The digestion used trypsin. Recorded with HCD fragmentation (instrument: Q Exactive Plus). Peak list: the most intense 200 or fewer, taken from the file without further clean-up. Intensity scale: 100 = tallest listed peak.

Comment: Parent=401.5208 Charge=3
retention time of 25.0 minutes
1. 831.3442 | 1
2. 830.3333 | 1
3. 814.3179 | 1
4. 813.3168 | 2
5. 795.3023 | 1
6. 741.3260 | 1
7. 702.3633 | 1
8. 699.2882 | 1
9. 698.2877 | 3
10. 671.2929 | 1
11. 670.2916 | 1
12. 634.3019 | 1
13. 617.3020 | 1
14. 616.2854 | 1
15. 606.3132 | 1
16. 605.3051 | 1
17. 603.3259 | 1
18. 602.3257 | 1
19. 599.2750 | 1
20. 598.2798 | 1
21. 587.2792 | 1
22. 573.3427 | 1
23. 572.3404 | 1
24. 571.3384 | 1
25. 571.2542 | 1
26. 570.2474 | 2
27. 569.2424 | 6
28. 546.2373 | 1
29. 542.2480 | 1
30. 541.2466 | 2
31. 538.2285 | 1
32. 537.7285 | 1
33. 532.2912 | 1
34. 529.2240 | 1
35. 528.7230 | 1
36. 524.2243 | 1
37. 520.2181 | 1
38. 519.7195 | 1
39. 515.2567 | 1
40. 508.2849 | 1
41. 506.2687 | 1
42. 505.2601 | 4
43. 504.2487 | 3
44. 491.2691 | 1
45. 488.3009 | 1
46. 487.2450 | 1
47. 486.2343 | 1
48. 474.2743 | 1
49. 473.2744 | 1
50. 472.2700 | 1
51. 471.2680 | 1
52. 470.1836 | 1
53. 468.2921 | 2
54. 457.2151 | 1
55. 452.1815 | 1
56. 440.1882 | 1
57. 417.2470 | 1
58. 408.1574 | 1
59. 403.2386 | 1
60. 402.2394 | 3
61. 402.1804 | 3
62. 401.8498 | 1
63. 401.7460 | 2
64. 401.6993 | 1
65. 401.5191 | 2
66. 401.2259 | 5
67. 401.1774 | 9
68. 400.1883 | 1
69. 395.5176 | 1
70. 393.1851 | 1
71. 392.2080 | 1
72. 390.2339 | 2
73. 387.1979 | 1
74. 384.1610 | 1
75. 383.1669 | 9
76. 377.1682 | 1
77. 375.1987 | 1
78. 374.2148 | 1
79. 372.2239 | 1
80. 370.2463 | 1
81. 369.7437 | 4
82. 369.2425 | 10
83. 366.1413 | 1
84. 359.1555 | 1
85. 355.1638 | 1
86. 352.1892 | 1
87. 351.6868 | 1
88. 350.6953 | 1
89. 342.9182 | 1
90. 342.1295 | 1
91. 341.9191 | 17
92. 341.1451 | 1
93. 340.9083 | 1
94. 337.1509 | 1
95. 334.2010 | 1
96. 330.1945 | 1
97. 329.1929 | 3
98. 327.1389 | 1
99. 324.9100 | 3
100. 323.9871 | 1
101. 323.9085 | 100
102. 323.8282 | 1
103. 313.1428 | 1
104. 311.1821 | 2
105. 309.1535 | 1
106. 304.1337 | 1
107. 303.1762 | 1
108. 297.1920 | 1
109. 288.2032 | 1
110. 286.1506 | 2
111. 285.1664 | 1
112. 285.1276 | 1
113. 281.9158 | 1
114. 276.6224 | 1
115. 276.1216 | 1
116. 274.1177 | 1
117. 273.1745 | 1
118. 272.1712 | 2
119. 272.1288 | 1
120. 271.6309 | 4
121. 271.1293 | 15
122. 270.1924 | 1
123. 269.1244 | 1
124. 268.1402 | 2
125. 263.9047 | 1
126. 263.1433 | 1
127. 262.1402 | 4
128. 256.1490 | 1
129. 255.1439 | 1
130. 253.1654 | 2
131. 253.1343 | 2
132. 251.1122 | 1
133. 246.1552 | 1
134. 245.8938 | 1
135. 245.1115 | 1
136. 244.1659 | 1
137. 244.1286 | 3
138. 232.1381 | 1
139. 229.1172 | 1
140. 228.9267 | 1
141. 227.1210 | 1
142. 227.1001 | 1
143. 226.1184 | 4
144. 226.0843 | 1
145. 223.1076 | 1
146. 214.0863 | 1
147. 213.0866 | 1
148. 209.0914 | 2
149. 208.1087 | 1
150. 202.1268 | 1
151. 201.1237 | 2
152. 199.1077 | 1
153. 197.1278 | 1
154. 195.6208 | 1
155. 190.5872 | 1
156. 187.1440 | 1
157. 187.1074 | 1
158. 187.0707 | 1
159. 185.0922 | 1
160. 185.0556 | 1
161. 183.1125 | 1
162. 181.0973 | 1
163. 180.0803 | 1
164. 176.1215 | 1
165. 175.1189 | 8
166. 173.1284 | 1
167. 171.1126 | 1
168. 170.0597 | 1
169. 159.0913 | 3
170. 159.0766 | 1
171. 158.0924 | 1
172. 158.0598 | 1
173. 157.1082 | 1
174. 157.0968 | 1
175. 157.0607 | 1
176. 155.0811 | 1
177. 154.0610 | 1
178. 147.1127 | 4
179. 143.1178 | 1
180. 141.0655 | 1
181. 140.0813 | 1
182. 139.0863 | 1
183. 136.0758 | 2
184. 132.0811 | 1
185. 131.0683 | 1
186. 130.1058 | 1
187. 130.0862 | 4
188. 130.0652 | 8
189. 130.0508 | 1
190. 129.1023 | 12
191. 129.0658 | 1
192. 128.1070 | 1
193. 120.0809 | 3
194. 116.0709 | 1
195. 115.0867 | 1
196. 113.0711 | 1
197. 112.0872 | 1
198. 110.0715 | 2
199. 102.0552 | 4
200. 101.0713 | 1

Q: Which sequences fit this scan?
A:
1) (-17.03)-QRDWEDKDK [0.99]

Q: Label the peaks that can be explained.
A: 101.0713 imm(Q) | 102.0552 imm(E) | 112.0872 imm(R-NH3) | 129.1023 y1-H2O | 130.0862 y1-NH3 | 147.1127 y1 | 159.0913 imm(W) | 187.1074 y3-NH3 2+ | 195.6208 y3 2+ | 244.1286 y2-H2O | 245.1115 y2-NH3 | 251.1122 b2-NH3 | 253.1343 y4 2+ | 262.1402 y2 | 263.1433 y2 iso1 | 268.1402 b2 | 276.1216 b4-H2O 2+ | 276.6224 b4-H2O 2+ iso1 | 285.1276 b4 2+ | 366.1413 b3-NH3 | 372.2239 y3-H2O | 383.1669 b3 | 390.2339 y3 | 395.5176 precursor-H2O 3+ | 401.5191 precursor 3+ | 401.8498 precursor 3+ iso1 | 505.2601 y4 | 519.7195 b8-H2O 2+ | 520.2181 b8-H2O 2+ iso1 | 528.7230 b8 2+ | 529.2240 b8 2+ iso1 | 569.2424 b4 | 570.2474 b4 iso1 | 571.2542 b4 iso2 | 634.3019 y5 | 670.2916 a5 | 671.2929 a5 iso1 | 698.2877 b5 | 699.2882 b5 iso1 | 795.3023 b6-H2O | 813.3168 b6 | 814.3179 b6 iso1